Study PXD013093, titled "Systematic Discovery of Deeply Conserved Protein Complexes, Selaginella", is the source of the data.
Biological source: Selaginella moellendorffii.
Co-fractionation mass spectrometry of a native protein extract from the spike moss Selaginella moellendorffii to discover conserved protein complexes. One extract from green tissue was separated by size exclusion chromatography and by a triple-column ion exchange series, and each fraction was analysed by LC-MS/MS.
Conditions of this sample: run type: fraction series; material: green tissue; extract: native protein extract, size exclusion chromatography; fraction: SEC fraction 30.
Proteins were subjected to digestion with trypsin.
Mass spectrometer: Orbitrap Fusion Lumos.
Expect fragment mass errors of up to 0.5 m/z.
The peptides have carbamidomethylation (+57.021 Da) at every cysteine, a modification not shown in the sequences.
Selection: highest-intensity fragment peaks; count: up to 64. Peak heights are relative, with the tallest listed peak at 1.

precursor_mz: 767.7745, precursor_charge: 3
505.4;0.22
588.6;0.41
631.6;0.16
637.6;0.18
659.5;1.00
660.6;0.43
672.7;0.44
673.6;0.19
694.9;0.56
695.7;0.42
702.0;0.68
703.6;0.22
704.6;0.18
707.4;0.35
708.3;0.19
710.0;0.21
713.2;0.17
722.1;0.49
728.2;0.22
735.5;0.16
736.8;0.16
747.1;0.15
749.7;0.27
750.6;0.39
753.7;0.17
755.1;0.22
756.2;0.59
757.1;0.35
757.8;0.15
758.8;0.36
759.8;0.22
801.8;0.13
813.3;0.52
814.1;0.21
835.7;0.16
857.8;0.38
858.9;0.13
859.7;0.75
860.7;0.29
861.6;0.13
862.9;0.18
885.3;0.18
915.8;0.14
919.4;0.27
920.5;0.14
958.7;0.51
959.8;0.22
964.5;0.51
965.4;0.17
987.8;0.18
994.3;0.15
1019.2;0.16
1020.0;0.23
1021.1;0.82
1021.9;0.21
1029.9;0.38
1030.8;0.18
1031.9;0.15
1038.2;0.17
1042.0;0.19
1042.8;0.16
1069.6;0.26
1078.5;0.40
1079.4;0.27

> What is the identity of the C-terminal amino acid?
Lysine, written K.

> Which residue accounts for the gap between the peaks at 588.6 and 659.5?
Spacing 70.9 -> alanine (A), residue mass 71.0.

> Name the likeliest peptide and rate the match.
YTSLLEKPQVLAVSLANVIDK
Reliability: 99%

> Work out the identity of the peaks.
y5 = 588.6; y6 = 659.5; y6+i = 660.6; b12^2 = 672.7; b6 = 707.4; b6+i = 708.3; b13^2 = 722.1; b7 = 835.7; b16^2 = 857.8; y8 = 859.7; y8+i = 860.7; y16^2 = 862.9; y17^2 = 919.4; y9 = 958.7; y9+i = 959.8; b18^2 = 964.5; y19^2 = 1019.2; y10 = 1029.9; y10+i = 1030.8; b20^2 = 1078.5

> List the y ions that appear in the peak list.
y5, y6, y8, y9, y10, y16, y17 and y19.